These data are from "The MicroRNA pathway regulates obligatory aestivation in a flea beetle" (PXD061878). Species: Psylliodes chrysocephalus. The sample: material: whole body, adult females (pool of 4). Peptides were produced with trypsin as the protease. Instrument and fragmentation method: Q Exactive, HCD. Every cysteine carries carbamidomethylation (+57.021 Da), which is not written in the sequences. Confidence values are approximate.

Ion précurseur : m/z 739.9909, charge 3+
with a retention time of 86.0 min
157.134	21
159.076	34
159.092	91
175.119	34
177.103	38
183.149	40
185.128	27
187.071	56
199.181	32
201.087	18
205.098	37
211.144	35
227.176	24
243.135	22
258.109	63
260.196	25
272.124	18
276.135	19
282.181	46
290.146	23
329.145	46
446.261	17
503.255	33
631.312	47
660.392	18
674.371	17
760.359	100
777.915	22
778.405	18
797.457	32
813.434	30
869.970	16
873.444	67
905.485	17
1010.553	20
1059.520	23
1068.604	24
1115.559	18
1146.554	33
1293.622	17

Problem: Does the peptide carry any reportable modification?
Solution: Modifications to report: none.

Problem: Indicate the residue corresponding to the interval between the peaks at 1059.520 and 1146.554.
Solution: They sit 87.034 apart, and that matches serine (S) (residue mass 87.032).

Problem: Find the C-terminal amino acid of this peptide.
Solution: Residue: arginine (R).

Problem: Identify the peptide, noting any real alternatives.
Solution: DAAALCCYFSWLEQNVDR 0.90

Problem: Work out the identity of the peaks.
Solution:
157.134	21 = internal AL-CO
159.076	34 = a2
159.092	91 = W immonium
175.119	34 = y1
177.103	38 = ?
183.149	40 = ?
185.128	27 = internal AL
187.071	56 = b2
199.181	32 = ?
201.087	18 = ?
205.098	37 = ?
211.144	35 = ?
227.176	24 = ?
243.135	22 = internal LE
258.109	63 = b3
260.196	25 = ?
272.124	18 = ?
276.135	19 = ?
282.181	46 = ?
290.146	23 = y2
329.145	46 = b4
446.261	17 = ?
503.255	33 = y4
631.312	47 = y5
660.392	18 = ?
674.371	17 = ?
760.359	100 = y6
777.915	22 = ?
778.405	18 = ?
797.457	32 = ?
813.434	30 = ?
869.970	16 = ?
873.444	67 = y7
905.485	17 = ?
1010.553	20 = ?
1059.520	23 = y8
1068.604	24 = ?
1115.559	18 = ?
1146.554	33 = y9
1293.622	17 = y10